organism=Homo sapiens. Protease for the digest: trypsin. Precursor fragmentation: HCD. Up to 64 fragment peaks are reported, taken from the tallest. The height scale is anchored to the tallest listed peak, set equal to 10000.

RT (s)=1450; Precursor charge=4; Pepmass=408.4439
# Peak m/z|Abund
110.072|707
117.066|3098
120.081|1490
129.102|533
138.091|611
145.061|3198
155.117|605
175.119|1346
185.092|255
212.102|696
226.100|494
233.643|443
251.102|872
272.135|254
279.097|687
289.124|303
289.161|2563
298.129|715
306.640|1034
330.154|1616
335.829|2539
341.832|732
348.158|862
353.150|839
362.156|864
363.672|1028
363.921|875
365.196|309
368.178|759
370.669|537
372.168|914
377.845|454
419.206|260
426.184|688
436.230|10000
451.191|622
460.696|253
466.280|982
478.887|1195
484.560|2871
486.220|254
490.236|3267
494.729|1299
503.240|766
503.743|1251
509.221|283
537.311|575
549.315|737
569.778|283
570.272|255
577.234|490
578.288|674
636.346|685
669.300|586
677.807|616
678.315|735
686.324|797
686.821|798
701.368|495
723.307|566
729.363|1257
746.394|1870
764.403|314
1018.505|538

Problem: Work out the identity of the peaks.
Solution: 175.119 y1 +R | 289.161 y2 +N | 436.230 y3 +F | 549.315 y4 +I | 636.346 y5 +S | 764.403 y6 +Q | 145.061 b2 +GS | 298.129 b6++ | 272.135 y2-NH3 | 419.206 y3-NH3 | 746.394 y6-H2O | 1018.505 y9-H2O | 578.288 y10-H2O++ | 686.324 y12-H2O++ | 686.821 y12-NH3++ | 577.234 b6-H2O | 289.124 b6-H2O++ | 117.066 a2 | 185.092 int(SP) | 451.191 int(PSEH) | 110.072 Imm-H | 120.081 Imm-F

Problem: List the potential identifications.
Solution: GSPSEHGSQQSIFNR
Probability: 0.99

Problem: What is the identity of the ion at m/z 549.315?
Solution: Assignment for m/z 549.315: y4, i.e. the last 4 residues (IFNR), charge 1+.